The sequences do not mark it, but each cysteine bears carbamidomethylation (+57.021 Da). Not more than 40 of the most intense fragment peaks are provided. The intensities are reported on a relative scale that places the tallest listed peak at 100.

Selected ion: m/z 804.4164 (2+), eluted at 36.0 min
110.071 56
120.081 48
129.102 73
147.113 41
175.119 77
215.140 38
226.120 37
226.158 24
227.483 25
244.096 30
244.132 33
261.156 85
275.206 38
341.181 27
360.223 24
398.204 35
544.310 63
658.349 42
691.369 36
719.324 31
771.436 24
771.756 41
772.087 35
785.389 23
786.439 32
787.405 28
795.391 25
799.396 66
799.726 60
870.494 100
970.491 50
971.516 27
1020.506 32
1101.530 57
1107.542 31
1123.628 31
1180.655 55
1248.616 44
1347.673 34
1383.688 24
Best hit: KPFQSPDGIMFVNK
Confidence in the match: 99%
Precursor mass error: +0.3 ppm; Explained intensity: 34%; Bonds covered: 8 of 13; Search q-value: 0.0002
Fragment annotation:
147.113 → y1
261.156 → y2
360.223 → y3
1020.506 → y9
1107.542 → y10
226.158 → b2
970.491 → b9
1101.530 → b10
1248.616 → b11
1347.673 → b12
129.102 → y1-H2O
244.132 → y2-NH3
120.081 → imm. F

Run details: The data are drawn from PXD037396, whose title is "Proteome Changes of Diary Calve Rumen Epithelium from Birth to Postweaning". Organism of origin: Bos taurus. Conditions of this sample: strain: Holstein; material: rumen epithelium. The digestion used trypsin. Acquisition details: instrument Q Exactive HF, fragmentation HCD.